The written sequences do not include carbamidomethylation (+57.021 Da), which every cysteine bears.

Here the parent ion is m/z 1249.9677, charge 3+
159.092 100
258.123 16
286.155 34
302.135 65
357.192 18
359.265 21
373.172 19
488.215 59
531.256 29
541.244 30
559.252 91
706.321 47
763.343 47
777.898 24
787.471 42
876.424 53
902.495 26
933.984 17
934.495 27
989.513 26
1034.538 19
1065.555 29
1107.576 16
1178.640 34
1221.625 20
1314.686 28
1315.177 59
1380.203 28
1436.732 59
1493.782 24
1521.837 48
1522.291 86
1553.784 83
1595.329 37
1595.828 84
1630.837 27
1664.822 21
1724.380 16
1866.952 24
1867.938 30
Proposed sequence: SDVWAFGILMWEVFSLGKQPYDLYDNSQVVLK [very strong]
Molecular formula: C177H259N39O49S | Source protein: Cytoplasmic tyrosine-protein kinase BMX (BMX, P51813) | Position in protein: 593-624 | Species: Homo sapiens | Order not shown by the fragments: S1-V3, M10-W11, E12-V13, F14-L16, G17-Q19, P20-D22, N26-V29, V30-K32
Fragment matches:
159.092 100 imm. W
258.123 16 int(WA)
286.155 34 int(VW)
302.135 65 b3
357.192 18 int(VWA)
359.265 21 y3
373.172 19 ?
488.215 59 b4
531.256 29 a5
541.244 30 b5-H2O
559.252 91 b5
706.321 47 b6
763.343 47 b7
777.898 24 ?
787.471 42 y7
876.424 53 b8
902.495 26 y8
933.984 17 y16^2+
934.495 27 ?
989.513 26 b9
1034.538 19 ?
1065.555 29 y9
1107.576 16 y19^2+
1178.640 34 y10
1221.625 20 y21^2+
1314.686 28 ?
1315.177 59 ?
1380.203 28 y23^2+
1436.732 59 y24^2+
1493.782 24 ?
1521.837 48 ?
1522.291 86 ?
1553.784 83 y13
1595.329 37 y27^2+
1595.828 84 y27^2+ M+1
1630.837 27 y28^2+
1664.822 21 y14-NH3
1724.380 16 ?
1866.952 24 y16
1867.938 30 ?

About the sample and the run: Sampled organism(s): Homo sapiens. The protease here was trypsin. Ions fragmented via HCD.